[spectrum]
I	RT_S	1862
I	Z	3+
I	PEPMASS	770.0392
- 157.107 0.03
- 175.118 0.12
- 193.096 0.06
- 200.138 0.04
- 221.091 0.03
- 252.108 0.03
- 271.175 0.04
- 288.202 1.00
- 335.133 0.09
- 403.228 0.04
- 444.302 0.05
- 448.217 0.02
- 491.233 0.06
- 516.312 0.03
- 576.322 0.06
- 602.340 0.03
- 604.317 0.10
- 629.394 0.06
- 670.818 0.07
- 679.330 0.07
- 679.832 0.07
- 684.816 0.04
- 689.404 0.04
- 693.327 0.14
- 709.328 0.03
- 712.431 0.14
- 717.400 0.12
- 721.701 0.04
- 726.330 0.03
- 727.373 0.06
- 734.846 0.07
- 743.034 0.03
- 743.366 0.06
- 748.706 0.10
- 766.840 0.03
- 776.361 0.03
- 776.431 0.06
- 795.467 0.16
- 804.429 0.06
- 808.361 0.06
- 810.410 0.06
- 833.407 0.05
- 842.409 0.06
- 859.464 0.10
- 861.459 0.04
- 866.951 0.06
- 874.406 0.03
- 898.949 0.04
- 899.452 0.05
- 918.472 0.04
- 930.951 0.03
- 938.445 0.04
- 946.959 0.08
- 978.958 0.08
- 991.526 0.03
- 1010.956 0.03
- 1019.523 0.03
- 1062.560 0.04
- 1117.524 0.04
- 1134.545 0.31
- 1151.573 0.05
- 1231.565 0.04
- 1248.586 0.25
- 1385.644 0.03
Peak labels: y1 +R at 175.118; y2 +L at 288.202; y3 +D at 403.228; y4 +I at 516.312; y5 +L at 629.394; y6 +M(+15.99) at 776.431; b4 at 491.233; b5 +I at 604.317; b6 +I at 717.400; b7 +S at 804.429; b8 +G at 861.459; b9 +G at 918.472; b10 +T at 1019.523; b11 +D at 1134.545; b12 +N at 1248.586; b13 +H at 1385.644; b13(2+) at 693.327; b14(2+) +M(+15.99) at 766.840; b18(2+) at 1010.956; y1-18 at 157.107; y2-17 at 271.175; y6-64 at 712.431; y7-64 at 859.464; b11-17 at 1117.524; b12-17 at 1231.565; b13-17(2+) at 684.816; a5 at 576.322; a6 at 689.404; a10 at 991.526; parent-64(3+) at 748.706; internal GY-28 at 193.096; internal GY at 221.091; internal NH at 252.108; internal GYN at 335.133; internal GYNI at 448.217
Best match: RGYNIISGGTDNHM(+15.99)M(+15.99)LIDLR, probability 99%
Bonds covered: 16 of 19 | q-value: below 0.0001 | Order taken from the database: R1-N4

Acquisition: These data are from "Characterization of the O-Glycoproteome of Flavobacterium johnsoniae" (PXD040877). Derived from Flavobacterium johnsoniae UW101. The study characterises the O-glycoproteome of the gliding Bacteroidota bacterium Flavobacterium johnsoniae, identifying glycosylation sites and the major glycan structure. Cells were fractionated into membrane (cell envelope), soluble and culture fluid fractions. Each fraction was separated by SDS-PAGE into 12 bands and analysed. Recorded for this sample: strain: UW101; material: soluble fraction; extract: SDS-PAGE gel bands, trypsin digest. The enzyme used for digestion was trypsin. Instrument: Orbitrap Fusion Lumos.